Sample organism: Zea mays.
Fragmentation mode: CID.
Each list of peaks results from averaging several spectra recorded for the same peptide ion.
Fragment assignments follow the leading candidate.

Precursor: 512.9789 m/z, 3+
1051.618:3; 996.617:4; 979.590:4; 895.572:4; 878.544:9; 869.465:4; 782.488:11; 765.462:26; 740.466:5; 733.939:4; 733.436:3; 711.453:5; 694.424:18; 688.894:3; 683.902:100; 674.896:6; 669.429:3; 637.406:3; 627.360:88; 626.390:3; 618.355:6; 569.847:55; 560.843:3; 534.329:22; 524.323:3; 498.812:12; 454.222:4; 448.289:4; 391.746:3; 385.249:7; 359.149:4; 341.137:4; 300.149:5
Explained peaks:
385.249 → y_3
711.453 → y_6
782.488 → y_7
391.746 → y_7(2+)
895.572 → y_8
448.289 → y_8(2+)
996.617 → y_9
498.812 → y_9(2+)
534.329 → y_10(2+)
569.847 → y_11(2+)
627.360 → y_12(2+)
683.902 → y_13(2+)
733.436 → y_14(2+)
524.323 → y_4-NH3
637.406 → y_5-NH3
694.424 → y_6-NH3
765.462 → y_7-NH3
878.544 → y_8-NH3
979.590 → y_9-NH3
560.843 → y_11-H2O(2+)
618.355 → y_12-H2O(2+)
674.896 → y_13-H2O(2+)
300.149 → LDA internal
359.149 → DAAT internal
733.939 → y_14(2+) isotope
Peptide call: AVLDAATIAGLRPLR (prob. 99%)
PTMs: none; Monoisotopic mass: 1535.9148 Da; Intensity explained: 93%; Order not shown by the fragments: G10-R12, P13-R15